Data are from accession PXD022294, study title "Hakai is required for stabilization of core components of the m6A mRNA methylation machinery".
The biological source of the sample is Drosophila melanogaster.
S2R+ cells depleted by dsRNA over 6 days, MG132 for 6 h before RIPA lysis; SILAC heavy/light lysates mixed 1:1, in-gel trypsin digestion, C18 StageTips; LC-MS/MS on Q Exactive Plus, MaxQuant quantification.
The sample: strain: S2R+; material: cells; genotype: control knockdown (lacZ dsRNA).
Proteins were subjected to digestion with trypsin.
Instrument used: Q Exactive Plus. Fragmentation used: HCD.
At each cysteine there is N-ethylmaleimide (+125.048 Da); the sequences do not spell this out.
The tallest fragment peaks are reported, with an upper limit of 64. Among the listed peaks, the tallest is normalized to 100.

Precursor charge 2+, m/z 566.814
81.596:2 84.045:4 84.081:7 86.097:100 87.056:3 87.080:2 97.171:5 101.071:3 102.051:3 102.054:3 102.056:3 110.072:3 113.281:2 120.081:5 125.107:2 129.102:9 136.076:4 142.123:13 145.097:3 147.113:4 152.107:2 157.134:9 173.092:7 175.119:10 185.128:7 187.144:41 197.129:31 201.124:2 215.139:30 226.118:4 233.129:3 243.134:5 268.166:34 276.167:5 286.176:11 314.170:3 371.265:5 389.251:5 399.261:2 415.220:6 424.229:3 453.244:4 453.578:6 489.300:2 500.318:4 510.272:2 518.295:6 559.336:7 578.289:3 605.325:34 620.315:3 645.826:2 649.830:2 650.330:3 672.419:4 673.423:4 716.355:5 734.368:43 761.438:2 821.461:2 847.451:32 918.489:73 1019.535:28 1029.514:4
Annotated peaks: y1 +R 175.12; y2 +T 276.17; y3 +L 389.25; y4 +E 518.30; y5 +S 605.33; y6 +E 734.37; y7 +L 847.45; y7^2+ 424.23; y8 +A 918.49; y9 +T 1019.54; y9^2+ 510.27; b2 +IT 215.14; b3 +A 286.18; b4 +L 399.26; y6-H2O 716.36; y7-H2O^2+ 415.22; b2-H2O 197.13; b3-H2O 268.17; a2 187.14; a4 371.27; internal-TA-CO 145.10; internal-AL-CO 157.13; internal-TA 173.09; internal-AL 185.13; internal-LE 243.13; internal-ALE 314.17; Imm-E-H2O 84.05; Imm-L/I 86.10; Imm-E 102.06
Candidate sequences: {"ITALESELTR": "99%"}
Molecular formula: C48H85N13O18
Theoretical neutral mass: 1131.6136 Da
Backbone bonds with an ion: 9 of 9
Protein match: Dynactin subunit 1 (DCTN1-p150, P13496)
Location: 1172-1181
Organism: Drosophila melanogaster
Order not fixed by the main ion series: none